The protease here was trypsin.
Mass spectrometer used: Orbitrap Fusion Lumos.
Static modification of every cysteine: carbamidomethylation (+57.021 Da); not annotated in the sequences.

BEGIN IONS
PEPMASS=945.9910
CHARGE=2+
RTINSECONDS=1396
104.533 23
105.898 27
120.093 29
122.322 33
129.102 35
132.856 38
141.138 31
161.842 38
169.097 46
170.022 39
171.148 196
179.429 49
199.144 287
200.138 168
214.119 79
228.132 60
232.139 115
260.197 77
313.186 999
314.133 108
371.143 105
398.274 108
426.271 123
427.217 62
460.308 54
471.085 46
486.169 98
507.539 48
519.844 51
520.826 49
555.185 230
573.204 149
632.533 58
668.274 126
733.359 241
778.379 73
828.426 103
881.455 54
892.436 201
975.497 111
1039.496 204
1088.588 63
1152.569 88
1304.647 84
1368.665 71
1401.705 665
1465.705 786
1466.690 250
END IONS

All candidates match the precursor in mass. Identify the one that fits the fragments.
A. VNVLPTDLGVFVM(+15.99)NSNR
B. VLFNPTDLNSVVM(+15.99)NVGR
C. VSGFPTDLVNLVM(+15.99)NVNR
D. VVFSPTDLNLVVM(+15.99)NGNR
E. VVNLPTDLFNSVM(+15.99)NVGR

VVNLPTDLFNSVM(+15.99)NVGR (E). b and y ions with a match: 8 for A, 1 for B, 1 for C, 1 for D and 11 for E.

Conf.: 0.99
Ions assigned: y2 at 232.139; y7 at 778.379; y8 at 892.436; y9 at 1039.496; y10 at 1152.569; y12 at 1368.665; y13 at 1465.705; y13^2 at 733.359; b2 at 199.144; b3 at 313.186; b4 at 426.271; y8-CH4SO at 828.426; y9-CH4SO at 975.497; y10-CH4SO at 1088.588; y12-CH4SO at 1304.647; y13-CH4SO at 1401.705; a2 at 171.148; a4 at 398.274; int. NL-CO at 200.138; int. VN at 214.119; int. NL at 228.132; int. PTD at 314.133; int. LPTD at 427.217